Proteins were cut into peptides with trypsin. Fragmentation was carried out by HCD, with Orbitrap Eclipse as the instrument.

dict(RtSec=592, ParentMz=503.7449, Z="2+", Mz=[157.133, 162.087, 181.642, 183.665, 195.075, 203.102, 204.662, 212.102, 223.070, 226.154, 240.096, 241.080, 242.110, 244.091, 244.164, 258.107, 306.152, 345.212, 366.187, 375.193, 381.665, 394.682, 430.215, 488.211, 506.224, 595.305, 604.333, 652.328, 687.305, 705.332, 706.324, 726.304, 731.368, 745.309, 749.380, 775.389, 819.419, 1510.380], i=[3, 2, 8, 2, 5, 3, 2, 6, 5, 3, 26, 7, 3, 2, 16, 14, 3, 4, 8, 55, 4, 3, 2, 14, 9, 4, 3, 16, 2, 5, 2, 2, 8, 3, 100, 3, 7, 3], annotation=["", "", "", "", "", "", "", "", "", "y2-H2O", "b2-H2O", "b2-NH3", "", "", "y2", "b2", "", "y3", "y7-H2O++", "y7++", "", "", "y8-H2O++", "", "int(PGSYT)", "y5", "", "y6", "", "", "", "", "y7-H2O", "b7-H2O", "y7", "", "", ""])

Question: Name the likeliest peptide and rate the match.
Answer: {"EQPGSYTPK": "confident, 99%"}

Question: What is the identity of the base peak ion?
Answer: m/z 749.380 corresponds to y7, i.e. the last 7 residues (PGSYTPK), charge 1+.

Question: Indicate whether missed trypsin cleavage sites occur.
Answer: The peptide contains none.

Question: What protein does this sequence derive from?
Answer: Vacuolar protein sorting-associated protein 29 (VPS29, P38759), residues 201 to 209.